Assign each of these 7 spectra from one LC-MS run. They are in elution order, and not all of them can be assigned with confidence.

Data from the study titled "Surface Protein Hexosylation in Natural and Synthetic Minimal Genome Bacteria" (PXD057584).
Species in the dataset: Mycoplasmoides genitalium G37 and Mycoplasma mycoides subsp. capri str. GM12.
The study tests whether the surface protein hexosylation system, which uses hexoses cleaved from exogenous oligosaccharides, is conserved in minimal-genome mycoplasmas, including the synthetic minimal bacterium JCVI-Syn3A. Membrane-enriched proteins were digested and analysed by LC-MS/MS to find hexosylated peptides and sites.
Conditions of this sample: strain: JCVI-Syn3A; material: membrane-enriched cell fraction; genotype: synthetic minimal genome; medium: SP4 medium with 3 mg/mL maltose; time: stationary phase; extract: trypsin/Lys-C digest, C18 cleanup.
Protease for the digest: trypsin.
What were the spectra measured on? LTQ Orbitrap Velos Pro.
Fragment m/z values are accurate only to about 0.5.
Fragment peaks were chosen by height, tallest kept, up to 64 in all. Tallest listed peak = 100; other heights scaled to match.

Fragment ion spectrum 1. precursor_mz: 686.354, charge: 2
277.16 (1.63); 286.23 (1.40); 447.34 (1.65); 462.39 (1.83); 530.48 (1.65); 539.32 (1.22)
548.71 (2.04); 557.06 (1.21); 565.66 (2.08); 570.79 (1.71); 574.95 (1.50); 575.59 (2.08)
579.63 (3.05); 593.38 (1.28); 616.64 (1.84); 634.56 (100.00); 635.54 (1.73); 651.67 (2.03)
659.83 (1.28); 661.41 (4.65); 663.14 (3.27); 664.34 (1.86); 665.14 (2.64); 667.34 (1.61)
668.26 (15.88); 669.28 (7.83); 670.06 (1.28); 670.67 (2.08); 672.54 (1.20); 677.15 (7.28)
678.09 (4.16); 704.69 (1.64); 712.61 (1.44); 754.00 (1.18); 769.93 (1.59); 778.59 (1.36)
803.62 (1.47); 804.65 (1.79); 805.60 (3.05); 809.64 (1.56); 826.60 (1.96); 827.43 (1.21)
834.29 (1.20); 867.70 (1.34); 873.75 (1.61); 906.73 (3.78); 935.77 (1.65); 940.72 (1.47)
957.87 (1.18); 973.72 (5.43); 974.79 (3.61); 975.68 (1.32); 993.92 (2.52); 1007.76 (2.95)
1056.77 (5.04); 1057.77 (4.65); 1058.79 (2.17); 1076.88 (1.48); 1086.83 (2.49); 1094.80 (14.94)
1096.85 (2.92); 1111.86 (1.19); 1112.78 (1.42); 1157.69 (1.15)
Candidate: DVAIFNHSINNK (moderate)
Matched peaks:
277.16 (1.63) unknown; 286.23 (1.40) unknown; 447.34 (1.65) unknown; 462.39 (1.83) unknown; 530.48 (1.65) unknown; 539.32 (1.22) unknown
548.71 (2.04) unknown; 557.06 (1.21) unknown; 565.66 (2.08) unknown; 570.79 (1.71) unknown; 574.95 (1.50) unknown; 575.59 (2.08) y(5)
579.63 (3.05) y(10)²⁺; 593.38 (1.28) unknown; 616.64 (1.84) unknown; 634.56 (100.00) unknown; 635.54 (1.73) unknown; 651.67 (2.03) unknown
659.83 (1.28) unknown; 661.41 (4.65) unknown; 663.14 (3.27) unknown; 664.34 (1.86) unknown; 665.14 (2.64) unknown; 667.34 (1.61) unknown
668.26 (15.88) unknown; 669.28 (7.83) unknown; 670.06 (1.28) unknown; 670.67 (2.08) unknown; 672.54 (1.20) unknown; 677.15 (7.28) unknown
678.09 (4.16) unknown; 704.69 (1.64) unknown; 712.61 (1.44) unknown; 754.00 (1.18) unknown; 769.93 (1.59) unknown; 778.59 (1.36) unknown
803.62 (1.47) unknown; 804.65 (1.79) unknown; 805.60 (3.05) unknown; 809.64 (1.56) unknown; 826.60 (1.96) unknown; 827.43 (1.21) unknown
834.29 (1.20) unknown; 867.70 (1.34) unknown; 873.75 (1.61) unknown; 906.73 (3.78) unknown; 935.77 (1.65) unknown; 940.72 (1.47) unknown
957.87 (1.18) unknown; 973.72 (5.43) y(8); 974.79 (3.61) y(8)+i; 975.68 (1.32) unknown; 993.92 (2.52) unknown; 1007.76 (2.95) unknown
1056.77 (5.04) unknown; 1057.77 (4.65) unknown; 1058.79 (2.17) unknown; 1076.88 (1.48) unknown; 1086.83 (2.49) y(9); 1094.80 (14.94) b(10)-NH3
1096.85 (2.92) unknown; 1111.86 (1.19) unknown; 1112.78 (1.42) unknown; 1157.69 (1.15) unknown

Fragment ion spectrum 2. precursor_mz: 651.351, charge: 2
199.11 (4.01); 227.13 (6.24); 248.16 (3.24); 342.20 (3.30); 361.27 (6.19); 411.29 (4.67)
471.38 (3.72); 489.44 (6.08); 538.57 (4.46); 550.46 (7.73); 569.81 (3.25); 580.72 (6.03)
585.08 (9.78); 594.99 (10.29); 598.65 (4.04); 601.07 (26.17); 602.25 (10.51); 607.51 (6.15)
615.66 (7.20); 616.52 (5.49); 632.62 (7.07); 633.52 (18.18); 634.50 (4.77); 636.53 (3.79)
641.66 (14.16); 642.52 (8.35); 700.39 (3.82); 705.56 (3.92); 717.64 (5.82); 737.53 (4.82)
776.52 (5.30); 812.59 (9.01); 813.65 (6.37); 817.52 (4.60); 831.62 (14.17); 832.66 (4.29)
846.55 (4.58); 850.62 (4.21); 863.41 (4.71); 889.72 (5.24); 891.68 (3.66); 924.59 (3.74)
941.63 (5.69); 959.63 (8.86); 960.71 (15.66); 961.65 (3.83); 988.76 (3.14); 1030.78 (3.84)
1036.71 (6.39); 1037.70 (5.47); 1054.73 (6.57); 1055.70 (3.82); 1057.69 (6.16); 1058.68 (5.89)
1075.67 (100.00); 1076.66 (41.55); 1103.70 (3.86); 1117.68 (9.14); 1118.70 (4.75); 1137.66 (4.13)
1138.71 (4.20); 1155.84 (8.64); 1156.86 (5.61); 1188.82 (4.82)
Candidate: IIDENN(+0.98)LQLTK (strong); alternatively IIDEN(+0.98)NLQLTK (very weak)
Modifications: deamidation on N6
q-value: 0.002
Matched peaks under the best match:
199.11 (4.01) unknown; 227.13 (6.24) unknown; 248.16 (3.24) y(2); 342.20 (3.30) b(3); 361.27 (6.19) y(3); 411.29 (4.67) unknown
471.38 (3.72) unknown; 489.44 (6.08) y(4); 538.57 (4.46) unknown; 550.46 (7.73) unknown; 569.81 (3.25) unknown; 580.72 (6.03) unknown
585.08 (9.78) unknown; 594.99 (10.29) y(10)²⁺; 598.65 (4.04) unknown; 601.07 (26.17) unknown; 602.25 (10.51) unknown; 607.51 (6.15) unknown
615.66 (7.20) unknown; 616.52 (5.49) unknown; 632.62 (7.07) unknown; 633.52 (18.18) unknown; 634.50 (4.77) unknown; 636.53 (3.79) unknown
641.66 (14.16) unknown; 642.52 (8.35) unknown; 700.39 (3.82) unknown; 705.56 (3.92) unknown; 717.64 (5.82) y(6); 737.53 (4.82) unknown
776.52 (5.30) unknown; 812.59 (9.01) unknown; 813.65 (6.37) unknown; 817.52 (4.60) unknown; 831.62 (14.17) y(7); 832.66 (4.29) y(7)+i
846.55 (4.58) unknown; 850.62 (4.21) unknown; 863.41 (4.71) unknown; 889.72 (5.24) unknown; 891.68 (3.66) unknown; 924.59 (3.74) b(8)-NH3
941.63 (5.69) b(8); 959.63 (8.86) unknown; 960.71 (15.66) y(8); 961.65 (3.83) y(8)+i; 988.76 (3.14) unknown; 1030.78 (3.84) unknown
1036.71 (6.39) b(9)-H2O; 1037.70 (5.47) unknown; 1054.73 (6.57) b(9); 1055.70 (3.82) b(9)+i; 1057.69 (6.16) y(9)-H2O; 1058.68 (5.89) unknown
1075.67 (100.00) y(9); 1076.66 (41.55) y(9)+i; 1103.70 (3.86) unknown; 1117.68 (9.14) unknown; 1118.70 (4.75) unknown; 1137.66 (4.13) b(10)-H2O
1138.71 (4.20) b(10)-NH3; 1155.84 (8.64) b(10); 1156.86 (5.61) b(10)+i; 1188.82 (4.82) y(10)

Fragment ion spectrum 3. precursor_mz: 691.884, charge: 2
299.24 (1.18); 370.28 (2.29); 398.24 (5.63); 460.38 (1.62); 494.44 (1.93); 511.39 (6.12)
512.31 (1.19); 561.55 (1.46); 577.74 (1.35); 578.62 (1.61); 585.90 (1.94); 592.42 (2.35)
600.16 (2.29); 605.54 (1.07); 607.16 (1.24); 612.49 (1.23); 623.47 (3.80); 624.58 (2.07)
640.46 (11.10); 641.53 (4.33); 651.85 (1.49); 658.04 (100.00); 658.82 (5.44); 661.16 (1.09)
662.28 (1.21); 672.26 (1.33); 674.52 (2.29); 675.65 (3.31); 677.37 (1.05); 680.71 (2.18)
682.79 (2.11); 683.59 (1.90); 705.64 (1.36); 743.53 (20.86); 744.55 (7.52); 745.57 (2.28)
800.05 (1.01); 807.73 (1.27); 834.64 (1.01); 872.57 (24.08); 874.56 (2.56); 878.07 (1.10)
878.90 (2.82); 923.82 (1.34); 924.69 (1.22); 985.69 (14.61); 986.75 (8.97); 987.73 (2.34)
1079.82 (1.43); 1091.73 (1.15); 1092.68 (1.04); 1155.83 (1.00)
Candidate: LANVIEPSVGVER (very strong)
Modifications: none
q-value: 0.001
Peptide ends: one end was not made by the enzyme
Matched peaks:
299.24 (1.18) unknown; 370.28 (2.29) a(4); 398.24 (5.63) b(4); 460.38 (1.62) unknown; 494.44 (1.93) unknown; 511.39 (6.12) b(5)
512.31 (1.19) b(5)+i; 561.55 (1.46) unknown; 577.74 (1.35) unknown; 578.62 (1.61) unknown; 585.90 (1.94) unknown; 592.42 (2.35) unknown
600.16 (2.29) y(11)²⁺; 605.54 (1.07) unknown; 607.16 (1.24) unknown; 612.49 (1.23) unknown; 623.47 (3.80) b(6)-NH3; 624.58 (2.07) b(6)-NH3+i
640.46 (11.10) b(6); 641.53 (4.33) b(6)+i; 651.85 (1.49) unknown; 658.04 (100.00) unknown; 658.82 (5.44) unknown; 661.16 (1.09) unknown
662.28 (1.21) unknown; 672.26 (1.33) unknown; 674.52 (2.29) unknown; 675.65 (3.31) unknown; 677.37 (1.05) unknown; 680.71 (2.18) unknown
682.79 (2.11) unknown; 683.59 (1.90) unknown; 705.64 (1.36) unknown; 743.53 (20.86) y(7); 744.55 (7.52) y(7)+i; 745.57 (2.28) unknown
800.05 (1.01) unknown; 807.73 (1.27) unknown; 834.64 (1.01) unknown; 872.57 (24.08) y(8); 874.56 (2.56) unknown; 878.07 (1.10) unknown
878.90 (2.82) unknown; 923.82 (1.34) unknown; 924.69 (1.22) unknown; 985.69 (14.61) y(9); 986.75 (8.97) y(9)+i; 987.73 (2.34) unknown
1079.82 (1.43) unknown; 1091.73 (1.15) unknown; 1092.68 (1.04) unknown; 1155.83 (1.00) unknown

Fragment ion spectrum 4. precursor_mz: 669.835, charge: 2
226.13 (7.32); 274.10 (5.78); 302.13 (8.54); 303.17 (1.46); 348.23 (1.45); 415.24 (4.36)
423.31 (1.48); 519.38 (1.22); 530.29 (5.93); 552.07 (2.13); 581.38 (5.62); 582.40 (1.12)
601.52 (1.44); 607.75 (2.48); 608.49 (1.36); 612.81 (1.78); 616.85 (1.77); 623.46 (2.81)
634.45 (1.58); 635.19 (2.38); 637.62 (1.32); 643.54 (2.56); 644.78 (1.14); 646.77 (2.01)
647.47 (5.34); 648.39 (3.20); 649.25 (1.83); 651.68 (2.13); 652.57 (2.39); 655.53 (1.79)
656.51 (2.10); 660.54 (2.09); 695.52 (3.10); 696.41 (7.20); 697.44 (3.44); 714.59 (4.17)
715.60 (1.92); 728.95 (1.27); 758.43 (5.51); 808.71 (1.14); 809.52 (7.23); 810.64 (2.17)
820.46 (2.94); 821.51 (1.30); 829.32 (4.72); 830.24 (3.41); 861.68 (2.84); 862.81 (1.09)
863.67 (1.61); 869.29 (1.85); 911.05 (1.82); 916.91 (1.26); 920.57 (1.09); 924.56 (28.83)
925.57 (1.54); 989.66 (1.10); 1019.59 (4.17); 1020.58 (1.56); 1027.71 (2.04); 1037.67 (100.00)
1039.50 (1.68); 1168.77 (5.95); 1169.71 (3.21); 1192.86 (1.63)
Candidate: (+57.02)-IMLDLDGTEFK (moderate)
Matched peaks:
226.13 (7.32) unknown; 274.10 (5.78) a(2); 302.13 (8.54) b(2); 303.17 (1.46) unknown; 348.23 (1.45) unknown; 415.24 (4.36) b(3)
423.31 (1.48) unknown; 519.38 (1.22) unknown; 530.29 (5.93) b(4); 552.07 (2.13) unknown; 581.38 (5.62) y(5); 582.40 (1.12) y(5)+i
601.52 (1.44) unknown; 607.75 (2.48) unknown; 608.49 (1.36) unknown; 612.81 (1.78) unknown; 616.85 (1.77) unknown; 623.46 (2.81) unknown
634.45 (1.58) unknown; 635.19 (2.38) unknown; 637.62 (1.32) unknown; 643.54 (2.56) b(5); 644.78 (1.14) unknown; 646.77 (2.01) unknown
647.47 (5.34) unknown; 648.39 (3.20) unknown; 649.25 (1.83) unknown; 651.68 (2.13) unknown; 652.57 (2.39) unknown; 655.53 (1.79) unknown
656.51 (2.10) unknown; 660.54 (2.09) unknown; 695.52 (3.10) unknown; 696.41 (7.20) y(6); 697.44 (3.44) y(6)+i; 714.59 (4.17) unknown
715.60 (1.92) unknown; 728.95 (1.27) unknown; 758.43 (5.51) b(6); 808.71 (1.14) unknown; 809.52 (7.23) y(7); 810.64 (2.17) y(7)+i
820.46 (2.94) unknown; 821.51 (1.30) unknown; 829.32 (4.72) unknown; 830.24 (3.41) unknown; 861.68 (2.84) unknown; 862.81 (1.09) unknown
863.67 (1.61) unknown; 869.29 (1.85) unknown; 911.05 (1.82) unknown; 916.91 (1.26) unknown; 920.57 (1.09) unknown; 924.56 (28.83) y(8)
925.57 (1.54) y(8)+i; 989.66 (1.10) unknown; 1019.59 (4.17) y(9)-H2O; 1020.58 (1.56) unknown; 1027.71 (2.04) b(9)-H2O; 1037.67 (100.00) y(9)
1039.50 (1.68) unknown; 1168.77 (5.95) y(10); 1169.71 (3.21) y(10)+i; 1192.86 (1.63) unknown

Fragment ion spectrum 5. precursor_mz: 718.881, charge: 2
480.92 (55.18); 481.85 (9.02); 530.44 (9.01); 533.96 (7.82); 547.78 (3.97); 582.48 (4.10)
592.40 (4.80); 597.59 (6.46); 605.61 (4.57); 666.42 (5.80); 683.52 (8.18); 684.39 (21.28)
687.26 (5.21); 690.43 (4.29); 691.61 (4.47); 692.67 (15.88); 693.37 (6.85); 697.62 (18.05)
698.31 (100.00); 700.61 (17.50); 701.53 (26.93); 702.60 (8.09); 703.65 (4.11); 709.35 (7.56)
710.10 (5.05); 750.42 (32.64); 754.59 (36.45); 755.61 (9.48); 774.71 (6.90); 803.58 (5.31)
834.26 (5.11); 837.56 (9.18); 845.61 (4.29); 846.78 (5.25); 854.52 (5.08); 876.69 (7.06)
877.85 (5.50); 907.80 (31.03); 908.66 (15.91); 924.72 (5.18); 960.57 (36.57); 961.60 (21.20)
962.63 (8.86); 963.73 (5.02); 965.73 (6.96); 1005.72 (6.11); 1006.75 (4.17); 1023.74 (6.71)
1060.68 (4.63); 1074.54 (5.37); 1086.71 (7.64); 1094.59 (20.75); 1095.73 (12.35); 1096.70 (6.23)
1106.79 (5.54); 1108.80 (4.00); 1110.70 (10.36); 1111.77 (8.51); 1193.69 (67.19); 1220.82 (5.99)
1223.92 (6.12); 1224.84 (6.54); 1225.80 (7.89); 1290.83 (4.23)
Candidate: NVLSWSSAGAIGFK (moderate)
Matched peaks:
480.92 (55.18) unknown; 481.85 (9.02) unknown; 530.44 (9.01) unknown; 533.96 (7.82) unknown; 547.78 (3.97) unknown; 582.48 (4.10) b(5)-H2O
592.40 (4.80) y(6); 597.59 (6.46) unknown; 605.61 (4.57) unknown; 666.42 (5.80) unknown; 683.52 (8.18) unknown; 684.39 (21.28) unknown
687.26 (5.21) unknown; 690.43 (4.29) unknown; 691.61 (4.47) unknown; 692.67 (15.88) unknown; 693.37 (6.85) unknown; 697.62 (18.05) unknown
698.31 (100.00) unknown; 700.61 (17.50) unknown; 701.53 (26.93) unknown; 702.60 (8.09) unknown; 703.65 (4.11) unknown; 709.35 (7.56) unknown
710.10 (5.05) unknown; 750.42 (32.64) y(8); 754.59 (36.45) unknown; 755.61 (9.48) unknown; 774.71 (6.90) unknown; 803.58 (5.31) unknown
834.26 (5.11) unknown; 837.56 (9.18) y(9); 845.61 (4.29) b(8); 846.78 (5.25) unknown; 854.52 (5.08) unknown; 876.69 (7.06) unknown
877.85 (5.50) unknown; 907.80 (31.03) unknown; 908.66 (15.91) unknown; 924.72 (5.18) unknown; 960.57 (36.57) unknown; 961.60 (21.20) unknown
962.63 (8.86) unknown; 963.73 (5.02) unknown; 965.73 (6.96) unknown; 1005.72 (6.11) y(10)-H2O; 1006.75 (4.17) y(10)-H2O+i; 1023.74 (6.71) y(10)
1060.68 (4.63) unknown; 1074.54 (5.37) unknown; 1086.71 (7.64) b(11); 1094.59 (20.75) unknown; 1095.73 (12.35) unknown; 1096.70 (6.23) unknown
1106.79 (5.54) unknown; 1108.80 (4.00) unknown; 1110.70 (10.36) y(11); 1111.77 (8.51) y(11)+i; 1193.69 (67.19) unknown; 1220.82 (5.99) unknown
1223.92 (6.12) unknown; 1224.84 (6.54) unknown; 1225.80 (7.89) unknown; 1290.83 (4.23) b(13)

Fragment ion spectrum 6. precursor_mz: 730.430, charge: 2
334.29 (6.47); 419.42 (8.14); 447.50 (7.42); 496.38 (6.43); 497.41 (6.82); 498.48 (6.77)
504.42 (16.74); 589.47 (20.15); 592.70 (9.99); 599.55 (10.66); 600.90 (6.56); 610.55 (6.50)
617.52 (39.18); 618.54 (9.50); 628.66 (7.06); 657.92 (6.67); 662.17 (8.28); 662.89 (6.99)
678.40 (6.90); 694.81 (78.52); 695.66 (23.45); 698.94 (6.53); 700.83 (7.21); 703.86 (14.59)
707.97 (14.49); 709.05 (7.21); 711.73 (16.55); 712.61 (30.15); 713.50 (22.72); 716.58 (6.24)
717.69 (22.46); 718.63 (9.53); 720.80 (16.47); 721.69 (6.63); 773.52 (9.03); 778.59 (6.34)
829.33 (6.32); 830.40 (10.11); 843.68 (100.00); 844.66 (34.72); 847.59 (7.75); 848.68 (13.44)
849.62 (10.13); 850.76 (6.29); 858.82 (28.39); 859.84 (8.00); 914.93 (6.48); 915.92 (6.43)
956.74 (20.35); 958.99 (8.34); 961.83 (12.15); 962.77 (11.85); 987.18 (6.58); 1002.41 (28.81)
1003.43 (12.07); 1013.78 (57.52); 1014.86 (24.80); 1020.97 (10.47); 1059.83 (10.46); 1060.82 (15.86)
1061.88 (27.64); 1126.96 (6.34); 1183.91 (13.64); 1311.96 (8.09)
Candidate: IYGIGLPTAQSVLK (moderate)
Matched peaks:
334.29 (6.47) b(3); 419.42 (8.14) a(4); 447.50 (7.42) b(4); 496.38 (6.43) unknown; 497.41 (6.82) unknown; 498.48 (6.77) unknown
504.42 (16.74) b(5); 589.47 (20.15) a(6); 592.70 (9.99) y(12)²⁺; 599.55 (10.66) b(6)-H2O; 600.90 (6.56) unknown; 610.55 (6.50) unknown
617.52 (39.18) b(6); 618.54 (9.50) b(6)+i; 628.66 (7.06) y(6)-NH3; 657.92 (6.67) unknown; 662.17 (8.28) unknown; 662.89 (6.99) unknown
678.40 (6.90) unknown; 694.81 (78.52) unknown; 695.66 (23.45) unknown; 698.94 (6.53) unknown; 700.83 (7.21) unknown; 703.86 (14.59) unknown
707.97 (14.49) unknown; 709.05 (7.21) unknown; 711.73 (16.55) unknown; 712.61 (30.15) unknown; 713.50 (22.72) unknown; 716.58 (6.24) unknown
717.69 (22.46) unknown; 718.63 (9.53) unknown; 720.80 (16.47) unknown; 721.69 (6.63) unknown; 773.52 (9.03) unknown; 778.59 (6.34) unknown
829.33 (6.32) unknown; 830.40 (10.11) unknown; 843.68 (100.00) y(8); 844.66 (34.72) y(8)+i; 847.59 (7.75) unknown; 848.68 (13.44) unknown
849.62 (10.13) unknown; 850.76 (6.29) unknown; 858.82 (28.39) unknown; 859.84 (8.00) unknown; 914.93 (6.48) unknown; 915.92 (6.43) unknown
956.74 (20.35) y(9); 958.99 (8.34) unknown; 961.83 (12.15) unknown; 962.77 (11.85) unknown; 987.18 (6.58) unknown; 1002.41 (28.81) unknown
1003.43 (12.07) unknown; 1013.78 (57.52) y(10); 1014.86 (24.80) y(10)+i; 1020.97 (10.47) unknown; 1059.83 (10.46) unknown; 1060.82 (15.86) unknown
1061.88 (27.64) unknown; 1126.96 (6.34) y(11); 1183.91 (13.64) y(12); 1311.96 (8.09) unknown

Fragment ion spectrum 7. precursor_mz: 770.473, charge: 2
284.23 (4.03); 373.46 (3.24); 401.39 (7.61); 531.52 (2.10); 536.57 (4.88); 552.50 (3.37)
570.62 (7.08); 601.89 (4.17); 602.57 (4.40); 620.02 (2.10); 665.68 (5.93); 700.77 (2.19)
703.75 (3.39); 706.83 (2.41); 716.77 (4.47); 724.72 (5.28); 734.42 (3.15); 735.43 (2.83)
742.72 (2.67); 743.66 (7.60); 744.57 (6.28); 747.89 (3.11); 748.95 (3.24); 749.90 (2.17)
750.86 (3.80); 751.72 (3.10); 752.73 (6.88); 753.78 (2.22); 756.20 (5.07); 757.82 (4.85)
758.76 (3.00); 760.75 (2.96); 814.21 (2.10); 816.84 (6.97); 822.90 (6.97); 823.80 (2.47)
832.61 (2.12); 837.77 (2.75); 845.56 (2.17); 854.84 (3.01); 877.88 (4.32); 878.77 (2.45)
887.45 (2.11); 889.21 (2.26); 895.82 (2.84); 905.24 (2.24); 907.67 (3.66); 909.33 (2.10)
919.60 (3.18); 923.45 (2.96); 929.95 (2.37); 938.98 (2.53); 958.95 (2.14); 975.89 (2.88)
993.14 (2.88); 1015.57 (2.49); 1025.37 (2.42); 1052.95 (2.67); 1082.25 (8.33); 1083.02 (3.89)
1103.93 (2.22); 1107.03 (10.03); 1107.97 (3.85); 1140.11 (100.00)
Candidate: not identified